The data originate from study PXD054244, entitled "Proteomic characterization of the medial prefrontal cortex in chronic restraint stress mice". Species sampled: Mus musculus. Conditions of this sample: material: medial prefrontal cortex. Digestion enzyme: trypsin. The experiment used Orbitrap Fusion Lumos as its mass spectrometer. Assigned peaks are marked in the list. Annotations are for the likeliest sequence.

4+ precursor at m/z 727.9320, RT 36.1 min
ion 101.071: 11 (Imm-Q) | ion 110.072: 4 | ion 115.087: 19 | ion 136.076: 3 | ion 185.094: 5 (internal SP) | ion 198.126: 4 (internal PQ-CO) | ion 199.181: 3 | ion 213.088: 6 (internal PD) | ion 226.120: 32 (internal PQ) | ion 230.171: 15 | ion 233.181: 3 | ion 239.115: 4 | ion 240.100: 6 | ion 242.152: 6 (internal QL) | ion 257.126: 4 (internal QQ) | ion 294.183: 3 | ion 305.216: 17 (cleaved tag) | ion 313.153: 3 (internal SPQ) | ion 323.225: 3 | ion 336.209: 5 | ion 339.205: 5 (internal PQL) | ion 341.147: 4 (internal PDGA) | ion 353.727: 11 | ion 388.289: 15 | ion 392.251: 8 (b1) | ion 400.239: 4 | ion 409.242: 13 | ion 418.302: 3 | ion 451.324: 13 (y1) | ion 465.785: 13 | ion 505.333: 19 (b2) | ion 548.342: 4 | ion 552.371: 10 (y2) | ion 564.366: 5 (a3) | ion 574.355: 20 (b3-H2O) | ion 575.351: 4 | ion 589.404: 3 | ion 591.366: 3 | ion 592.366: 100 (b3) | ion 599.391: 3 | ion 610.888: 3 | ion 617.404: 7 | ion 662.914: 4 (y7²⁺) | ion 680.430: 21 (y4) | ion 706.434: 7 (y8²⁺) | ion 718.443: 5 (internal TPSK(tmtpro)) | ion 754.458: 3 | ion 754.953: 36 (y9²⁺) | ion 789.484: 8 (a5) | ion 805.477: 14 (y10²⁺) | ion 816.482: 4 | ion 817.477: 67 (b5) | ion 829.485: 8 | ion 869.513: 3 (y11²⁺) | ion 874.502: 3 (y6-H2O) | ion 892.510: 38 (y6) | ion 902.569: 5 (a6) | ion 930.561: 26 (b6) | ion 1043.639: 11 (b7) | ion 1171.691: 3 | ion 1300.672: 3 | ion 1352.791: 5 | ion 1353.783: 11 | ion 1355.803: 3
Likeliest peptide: (tmtpro)-SLSPQLLQQTPSK(tmtpro)PDGATK(tmtpro) - confident, 99%
Modified residues: a TMTpro tag on the N-terminus, a TMTpro tag on K13 and a TMTpro tag on K19
Precursor mass error: +4.7 ppm
Matched intensity: 73%
Backbone bonds with an ion: 15 of 18
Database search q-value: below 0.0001